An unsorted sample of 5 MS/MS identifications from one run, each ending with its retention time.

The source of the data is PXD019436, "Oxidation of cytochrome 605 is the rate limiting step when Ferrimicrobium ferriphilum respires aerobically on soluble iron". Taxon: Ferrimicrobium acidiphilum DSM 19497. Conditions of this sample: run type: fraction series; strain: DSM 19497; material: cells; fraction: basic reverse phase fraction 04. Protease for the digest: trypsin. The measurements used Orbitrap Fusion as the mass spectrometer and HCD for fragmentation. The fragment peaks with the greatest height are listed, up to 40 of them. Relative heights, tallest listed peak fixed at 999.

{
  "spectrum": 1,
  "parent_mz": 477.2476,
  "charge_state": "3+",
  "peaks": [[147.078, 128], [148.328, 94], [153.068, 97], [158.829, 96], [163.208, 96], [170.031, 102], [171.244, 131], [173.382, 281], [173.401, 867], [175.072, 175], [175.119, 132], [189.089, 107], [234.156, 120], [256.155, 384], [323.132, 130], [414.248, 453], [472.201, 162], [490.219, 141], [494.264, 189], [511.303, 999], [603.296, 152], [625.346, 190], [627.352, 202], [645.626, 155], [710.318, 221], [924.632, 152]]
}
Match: SSSEVITTNPPAAR, probability 99%
Fragment ions: y1 (175.119), y4 (414.248), y5 (511.303), y5^2 (256.155), y6 (625.346), b2 (175.072), b5 (490.219), b6 (603.296), b5-H2O (472.201), a2 (147.078)
Recorded at 23.0 min

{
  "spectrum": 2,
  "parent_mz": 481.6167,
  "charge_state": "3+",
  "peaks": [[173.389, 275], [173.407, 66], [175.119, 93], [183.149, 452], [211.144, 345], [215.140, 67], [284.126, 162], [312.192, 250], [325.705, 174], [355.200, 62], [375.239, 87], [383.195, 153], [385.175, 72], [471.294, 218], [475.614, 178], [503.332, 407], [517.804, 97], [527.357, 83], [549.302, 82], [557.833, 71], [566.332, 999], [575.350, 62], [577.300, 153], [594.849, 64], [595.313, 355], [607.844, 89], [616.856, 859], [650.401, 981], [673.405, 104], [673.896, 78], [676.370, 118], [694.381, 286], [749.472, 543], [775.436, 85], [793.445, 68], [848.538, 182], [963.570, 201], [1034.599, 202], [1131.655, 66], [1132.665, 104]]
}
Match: PLTPADVVFSLKR, probability 99%
Fragment ions: y1 (175.119), y4 (503.332), y5 (650.401), y5^2 (325.705), y6 (749.472), y6^2 (375.239), y7 (848.538), y8 (963.570), y9 (1034.599), y9^2 (517.804), y10 (1131.655), y10^2 (566.332), y11^2 (616.856), y12^2 (673.405), b2 (211.144), b3 (312.192), b6 (595.313), b7 (694.381), b8 (793.445), y11-H2O^2 (607.844), b6-H2O (577.300), b7-H2O (676.370), b8-H2O (775.436), a2 (183.149), p-H2O^3 (475.614), int. LT (215.140), int. PAD (284.126), int. PADV (383.195), int. TPAD (385.175)
Recorded at 37.7 min

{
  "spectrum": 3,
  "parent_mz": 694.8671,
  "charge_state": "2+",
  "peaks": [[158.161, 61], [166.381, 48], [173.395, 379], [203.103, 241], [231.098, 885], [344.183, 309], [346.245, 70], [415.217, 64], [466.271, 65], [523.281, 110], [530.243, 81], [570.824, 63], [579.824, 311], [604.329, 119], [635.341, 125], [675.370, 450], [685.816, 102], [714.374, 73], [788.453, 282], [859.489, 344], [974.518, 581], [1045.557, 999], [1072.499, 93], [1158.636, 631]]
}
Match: TEIADAIAEQ[+0.9840]AKK, probability 95%
Fragment ions: y3 (346.245), y5 (604.329), y6 (675.370), y7 (788.453), y8 (859.489), y9 (974.518), y10 (1045.557), y10^2 (523.281), y11 (1158.636), y11^2 (579.824), b2 (231.098), b3 (344.183), b4 (415.217), b5 (530.243), b7 (714.374), y11-H2O^2 (570.824), y12-H2O^2 (635.341), a2 (203.103)
Recorded at 28.5 min

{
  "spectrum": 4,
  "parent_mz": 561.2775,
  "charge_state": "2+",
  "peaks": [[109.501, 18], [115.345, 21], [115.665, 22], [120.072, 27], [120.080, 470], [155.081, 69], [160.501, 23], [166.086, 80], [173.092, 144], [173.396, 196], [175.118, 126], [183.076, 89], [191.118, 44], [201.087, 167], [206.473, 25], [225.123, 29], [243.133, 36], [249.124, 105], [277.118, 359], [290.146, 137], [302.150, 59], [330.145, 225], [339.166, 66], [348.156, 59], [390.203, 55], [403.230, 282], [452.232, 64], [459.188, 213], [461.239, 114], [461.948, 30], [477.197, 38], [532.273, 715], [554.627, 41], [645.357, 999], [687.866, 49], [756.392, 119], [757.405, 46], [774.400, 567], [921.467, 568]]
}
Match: Q[+0.9840]AFELEIDR, probability 99%
Fragment ions: y1 (175.118), y2 (290.146), y3 (403.230), y4 (532.273), y5 (645.357), y6 (774.400), y7 (921.467), y7^2 (461.239), b2 (201.087), b3 (348.156), b4 (477.197), y6-H2O (756.392), y7-H2O^2 (452.232), b2-H2O (183.076), b3-H2O (330.145), b4-H2O (459.188), a2 (173.092), int. EL-H2O (225.123), int. EL (243.133), int. FE-CO (249.124), int. FE (277.118), int. FEL (390.203), immonium F (120.080)
Recorded at 33.5 min

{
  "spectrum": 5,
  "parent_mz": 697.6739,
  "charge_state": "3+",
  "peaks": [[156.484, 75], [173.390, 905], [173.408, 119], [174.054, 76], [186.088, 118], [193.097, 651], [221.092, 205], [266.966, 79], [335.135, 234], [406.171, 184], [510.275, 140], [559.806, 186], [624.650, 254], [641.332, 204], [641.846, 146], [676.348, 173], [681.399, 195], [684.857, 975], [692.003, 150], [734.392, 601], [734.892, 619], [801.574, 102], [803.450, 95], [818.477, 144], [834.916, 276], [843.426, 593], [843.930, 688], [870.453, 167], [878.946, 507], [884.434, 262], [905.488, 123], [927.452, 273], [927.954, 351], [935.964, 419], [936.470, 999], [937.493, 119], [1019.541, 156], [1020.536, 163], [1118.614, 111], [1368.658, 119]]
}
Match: GYNAW[+31.9898]VSYVNSHGGLLGHK, probability 90%
Fragment ions: y7 (681.399), y8 (818.477), y9 (905.488), y10 (1019.541), y10^2 (510.275), y11 (1118.614), y11^2 (559.806), y12^2 (641.332), y13^2 (684.857), y14^2 (734.392), y15^2 (843.426), y16^2 (878.946), y17^2 (935.964), b2 (221.092), b3 (335.135), b4 (406.171), y13-NH3^2 (676.348), y15-NH3^2 (834.916), y17-NH3^2 (927.452), a2 (193.097), p-NH3^3 (692.003), int. NA (186.088), y14^2+i (734.892), y15^2+i (843.930), y17-NH3^2+i (927.954), y10+i (1020.536)
Recorded at 32.6 min